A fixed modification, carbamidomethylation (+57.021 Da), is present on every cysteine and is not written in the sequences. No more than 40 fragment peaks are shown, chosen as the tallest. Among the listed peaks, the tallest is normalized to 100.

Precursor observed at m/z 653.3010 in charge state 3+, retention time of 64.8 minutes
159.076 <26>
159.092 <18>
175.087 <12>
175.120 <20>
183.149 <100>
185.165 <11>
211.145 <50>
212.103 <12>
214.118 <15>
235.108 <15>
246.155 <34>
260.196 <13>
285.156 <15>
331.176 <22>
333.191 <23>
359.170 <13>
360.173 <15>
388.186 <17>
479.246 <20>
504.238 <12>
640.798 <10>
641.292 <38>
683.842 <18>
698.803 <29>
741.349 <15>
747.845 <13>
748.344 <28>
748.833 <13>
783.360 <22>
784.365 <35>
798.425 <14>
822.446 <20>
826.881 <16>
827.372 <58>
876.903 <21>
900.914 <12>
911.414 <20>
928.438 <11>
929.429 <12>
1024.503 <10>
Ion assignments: y1 +R (175.120), y2 +A (246.155), y4 +EE (504.238), y10²⁺ (640.798), y12²⁺ +VD (747.845), y13²⁺ +A (783.360), y14²⁺ +S (826.881), b2 +TG (159.076)
Plausible peptides:
1. TGFSAVDFETENREEAR 99%
Mods: none
Chemical formula: C82H124N24O32
Share of listed intensity explained: 17%
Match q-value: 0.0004
Protein's organism: Cupriavidus metallidurans
Neutral mass: 1956.881 Da
Order taken from the database: T1-G2, V6-D7, F8-R13

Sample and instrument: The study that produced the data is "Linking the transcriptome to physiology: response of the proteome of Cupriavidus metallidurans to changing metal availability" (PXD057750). Species: Cupriavidus metallidurans CH34. Cupriavidus metallidurans CH34 and its plasmid-free derivative AE104 were challenged with a toxic metal mix or starved of metals with EDTA and compared with untreated controls. Label-free bottom-up proteomics measured the proteome changes after 3 hours (1.5 cell duplications), in soluble and membrane fractions. Recorded for this sample: medium: Tris-buffered mineral salt medium with sodium gluconate. Enzyme used for proteolysis: trypsin. Instrument used: Orbitrap Exploris 480. Fragmentation used: HCD.